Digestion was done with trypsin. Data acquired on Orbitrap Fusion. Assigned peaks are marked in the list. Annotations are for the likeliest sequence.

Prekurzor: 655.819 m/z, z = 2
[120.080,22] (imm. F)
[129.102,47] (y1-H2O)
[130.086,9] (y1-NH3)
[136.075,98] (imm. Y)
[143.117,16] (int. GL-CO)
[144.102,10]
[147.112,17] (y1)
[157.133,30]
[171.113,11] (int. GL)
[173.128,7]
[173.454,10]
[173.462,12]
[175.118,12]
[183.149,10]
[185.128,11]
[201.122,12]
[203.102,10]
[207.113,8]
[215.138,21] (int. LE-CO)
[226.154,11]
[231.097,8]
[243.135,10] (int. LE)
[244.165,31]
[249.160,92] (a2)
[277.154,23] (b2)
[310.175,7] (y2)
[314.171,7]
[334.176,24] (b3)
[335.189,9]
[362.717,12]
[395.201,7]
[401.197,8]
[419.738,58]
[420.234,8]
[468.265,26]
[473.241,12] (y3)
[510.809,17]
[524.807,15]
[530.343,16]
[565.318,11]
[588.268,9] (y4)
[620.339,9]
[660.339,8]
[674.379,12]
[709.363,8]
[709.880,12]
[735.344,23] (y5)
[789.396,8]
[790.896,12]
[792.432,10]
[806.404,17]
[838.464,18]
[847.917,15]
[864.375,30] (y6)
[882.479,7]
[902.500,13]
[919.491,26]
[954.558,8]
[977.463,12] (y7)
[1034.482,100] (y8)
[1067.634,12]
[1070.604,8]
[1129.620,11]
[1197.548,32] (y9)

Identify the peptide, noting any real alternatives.
IYGLEFDYYK
Conf.: 0.99
Further peaks fit a co-eluting peptide: RFLLHGNPLLADWVTSK, 3+, precursor 656.37. Ions: b4 530.343, y5 620.339, y7 806.404, b7 838.464, y8 919.491, y10 1129.620